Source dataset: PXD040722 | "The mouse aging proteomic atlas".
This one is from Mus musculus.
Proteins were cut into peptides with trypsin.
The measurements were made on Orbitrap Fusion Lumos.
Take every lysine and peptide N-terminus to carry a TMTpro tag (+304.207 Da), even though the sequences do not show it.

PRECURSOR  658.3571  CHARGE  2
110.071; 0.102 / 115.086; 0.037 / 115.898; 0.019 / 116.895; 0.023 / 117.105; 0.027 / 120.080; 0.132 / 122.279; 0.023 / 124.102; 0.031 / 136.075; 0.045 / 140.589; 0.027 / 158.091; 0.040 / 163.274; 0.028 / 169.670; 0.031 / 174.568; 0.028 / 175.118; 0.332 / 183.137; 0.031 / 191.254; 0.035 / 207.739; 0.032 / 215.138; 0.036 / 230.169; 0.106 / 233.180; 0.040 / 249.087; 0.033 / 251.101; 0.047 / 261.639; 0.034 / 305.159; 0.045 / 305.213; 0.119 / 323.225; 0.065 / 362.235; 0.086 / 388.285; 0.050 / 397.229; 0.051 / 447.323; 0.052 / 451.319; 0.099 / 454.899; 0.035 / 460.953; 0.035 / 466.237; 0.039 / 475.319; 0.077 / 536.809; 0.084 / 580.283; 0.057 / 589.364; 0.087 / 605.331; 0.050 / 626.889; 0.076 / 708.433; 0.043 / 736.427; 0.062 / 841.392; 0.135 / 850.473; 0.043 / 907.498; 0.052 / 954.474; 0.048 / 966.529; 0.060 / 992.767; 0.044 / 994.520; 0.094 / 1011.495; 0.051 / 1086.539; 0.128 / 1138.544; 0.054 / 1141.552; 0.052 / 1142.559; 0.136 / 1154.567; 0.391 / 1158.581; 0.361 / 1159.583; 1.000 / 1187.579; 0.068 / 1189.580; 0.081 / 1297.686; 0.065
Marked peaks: 120.08 imm(F); 158.09 y1-NH3; 175.12 y1; 305.16 y2-NH3; 305.21 tag ion; 362.24 b1; 447.32 a2; 466.24 y4; 475.32 b2; 580.28 y6; 589.36 b4; 708.43 a5; 736.43 b5; 841.39 y9; 850.47 b7; 907.50 b8; 954.47 y10; 966.53 a9; 994.52 b9
Shortlist:
* GLGGFGGGSFR	99%
PTMs: only the fixed ones | Elemental formula: C53[13C]7H91N15[15N]2O16 | Monoisotopic mass: 1314.7005 Da | Bond coverage: 8 of 10 | Source protein: Keratin, type I cytoskeletal 10 (KRT10, P13645) | Peptide ends: one end was not made by the enzyme